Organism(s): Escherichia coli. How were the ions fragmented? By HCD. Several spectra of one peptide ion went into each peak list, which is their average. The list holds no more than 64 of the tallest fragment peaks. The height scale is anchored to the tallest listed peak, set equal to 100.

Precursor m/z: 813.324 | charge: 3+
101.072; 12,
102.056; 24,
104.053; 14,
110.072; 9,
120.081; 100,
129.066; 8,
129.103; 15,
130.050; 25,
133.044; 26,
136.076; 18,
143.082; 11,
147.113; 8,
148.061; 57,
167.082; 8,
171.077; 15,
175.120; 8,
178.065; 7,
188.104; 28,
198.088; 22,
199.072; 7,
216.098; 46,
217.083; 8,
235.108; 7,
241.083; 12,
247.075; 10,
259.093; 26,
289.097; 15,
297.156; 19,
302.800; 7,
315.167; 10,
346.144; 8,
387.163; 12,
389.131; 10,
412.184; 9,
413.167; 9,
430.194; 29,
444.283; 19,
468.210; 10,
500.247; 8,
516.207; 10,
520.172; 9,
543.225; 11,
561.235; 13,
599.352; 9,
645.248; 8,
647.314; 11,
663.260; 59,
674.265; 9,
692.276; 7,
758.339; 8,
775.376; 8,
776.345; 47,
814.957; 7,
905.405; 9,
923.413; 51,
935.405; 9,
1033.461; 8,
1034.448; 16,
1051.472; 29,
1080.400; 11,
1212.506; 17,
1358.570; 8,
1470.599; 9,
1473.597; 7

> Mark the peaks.
101.07 Imm-Q, 102.06 Imm-E, 104.05 Imm-M, 120.08 Imm-F, 130.05 y1-H2O, 133.04 Imm-C(cam), 148.06 y1, 188.10 a2, 198.09 b2-H2O, 199.07 b2-NH3, 216.10 b2, 217.08 int SE, 247.08 int DM, 259.09 y2-H2O, 289.10 int C[+57.0215]Q, 297.16 b3-H2O, 315.17 b3, 346.14 int VDM, 387.16 int RDD, 389.13 int GSED, 412.18 b4-H2O, 413.17 b4-NH3, 430.19 b4, 500.25 int LRDD, 516.21 int RDDE, 543.23 b5-H2O, 561.24 b5, 645.25 y5-H2O, 663.26 y5, 674.27 b6-H2O, 692.28 b6, 758.34 y6-H2O, 776.35 y6, 905.41 y7-H2O, 923.41 y7, 1033.46 y8-H2O, 1034.45 y8-NH3, 1051.47 y8, 1080.40 b10, 1358.57 y10, 1473.60 y11

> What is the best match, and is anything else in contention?
NTVDMMGSEDFC[+57.0215]QFLRDDEE
Estimated probability: 99%
Alternative assignments: none in contention

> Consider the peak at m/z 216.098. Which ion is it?
The ion b2 gives the peak at m/z 216.098; it corresponds to the first 2 residues (NT), charge 1+.

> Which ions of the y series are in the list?
y1, y5, y6, y7, y8, y10 and y11.